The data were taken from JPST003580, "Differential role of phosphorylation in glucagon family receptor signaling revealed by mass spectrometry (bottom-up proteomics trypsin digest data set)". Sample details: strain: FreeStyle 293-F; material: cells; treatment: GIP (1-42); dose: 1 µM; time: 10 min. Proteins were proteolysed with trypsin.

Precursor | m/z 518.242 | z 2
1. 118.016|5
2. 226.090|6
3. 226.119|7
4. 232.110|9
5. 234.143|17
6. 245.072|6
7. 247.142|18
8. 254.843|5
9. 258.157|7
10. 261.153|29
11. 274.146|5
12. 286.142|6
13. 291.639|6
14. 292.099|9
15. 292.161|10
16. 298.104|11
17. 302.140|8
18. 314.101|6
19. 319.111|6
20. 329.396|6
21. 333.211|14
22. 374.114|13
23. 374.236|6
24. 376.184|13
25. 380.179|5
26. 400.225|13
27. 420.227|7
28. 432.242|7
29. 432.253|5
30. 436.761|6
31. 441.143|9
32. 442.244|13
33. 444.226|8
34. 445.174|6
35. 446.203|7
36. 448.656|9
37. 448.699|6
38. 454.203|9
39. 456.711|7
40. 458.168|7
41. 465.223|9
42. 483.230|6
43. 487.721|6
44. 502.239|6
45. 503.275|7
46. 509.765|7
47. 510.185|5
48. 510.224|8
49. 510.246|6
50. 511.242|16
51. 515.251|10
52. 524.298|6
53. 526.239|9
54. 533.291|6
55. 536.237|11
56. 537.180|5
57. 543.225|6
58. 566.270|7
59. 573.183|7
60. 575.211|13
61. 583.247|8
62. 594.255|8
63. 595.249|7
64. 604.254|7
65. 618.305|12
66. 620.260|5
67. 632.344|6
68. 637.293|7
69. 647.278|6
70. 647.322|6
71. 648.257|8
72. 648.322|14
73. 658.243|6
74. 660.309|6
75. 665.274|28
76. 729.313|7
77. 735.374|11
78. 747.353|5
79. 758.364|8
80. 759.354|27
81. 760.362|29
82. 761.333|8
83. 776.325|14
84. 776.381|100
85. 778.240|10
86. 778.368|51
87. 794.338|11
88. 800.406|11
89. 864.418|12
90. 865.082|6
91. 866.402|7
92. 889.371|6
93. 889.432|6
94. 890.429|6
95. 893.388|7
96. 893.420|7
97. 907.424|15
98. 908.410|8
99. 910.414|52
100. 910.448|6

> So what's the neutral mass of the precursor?
First m/z − 1.00728, then × 2: 1034.469 Da.

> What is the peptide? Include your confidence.
(+57.02)-AMQDAEVSK - 85%

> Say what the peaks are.
776.381 [y7], 759.354 [y7-NH3], 234.143 [y2], 907.424 [y8], 333.211 [y3], 648.322 [y6], 232.110 [a2], 758.364 [y7-H2O], 533.291 [y5], 889.371 [b8], 380.179 [y7-NH3(2+)]

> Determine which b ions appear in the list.
b8.

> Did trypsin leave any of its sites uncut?
No missed sites.

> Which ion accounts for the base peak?
m/z 776.381 is due to y7, that is, the last 7 residues (QDAEVSK), charge 1+.